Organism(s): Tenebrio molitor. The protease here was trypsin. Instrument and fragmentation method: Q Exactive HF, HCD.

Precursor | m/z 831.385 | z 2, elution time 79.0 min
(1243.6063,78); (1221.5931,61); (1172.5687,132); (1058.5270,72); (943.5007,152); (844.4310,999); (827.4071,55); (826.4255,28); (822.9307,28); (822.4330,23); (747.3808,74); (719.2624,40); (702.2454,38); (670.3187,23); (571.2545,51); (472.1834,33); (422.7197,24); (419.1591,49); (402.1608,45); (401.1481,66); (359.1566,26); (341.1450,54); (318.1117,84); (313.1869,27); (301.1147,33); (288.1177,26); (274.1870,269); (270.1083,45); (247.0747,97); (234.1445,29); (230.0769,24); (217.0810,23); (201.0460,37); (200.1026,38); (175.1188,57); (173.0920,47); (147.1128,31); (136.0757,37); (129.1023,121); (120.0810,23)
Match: MDATANDVPPNFDVR (confidence 99%)
Modifications: none
Chemical formula: C70H108N20O25S
Monoisotopic mass: 1660.7515 Da
Matched intensity: 84%
Bond coverage: 10 of 14
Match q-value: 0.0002
Organism: Tenebrio molitor
Neutral mass: 1660.755 Da
Stretches of unproven order: M1-D2, P10-D13
Labelled peaks: 844.4310 [y7], 274.1870 [y2], 943.5007 [y8], 1172.5687 [y10], 247.0747 [b2], 318.1117 [b3], 1243.6063 [y11], 747.3808 [y6], 1058.5270 [y9], 401.1481 [b4-H2O], 175.1188 [y1], 827.4071 [y7-NH3], 571.2545 [int PPNFD], 419.1591 [b4], 173.0920 [int AT], 402.1608 [int TAND], 270.1083 [int DAT-H2O], 719.2624 [b7], 702.2454 [b7-NH3], 472.1834 [b5-H2O], 301.1147 [int AND], 826.4255 [y7-H2O], 359.1566 [int DATA], 288.1177 [int DAT], 422.7197 [y7++], 230.0769 [int ND], 670.3187 [int PPNFDV], 120.0810 [immonium F]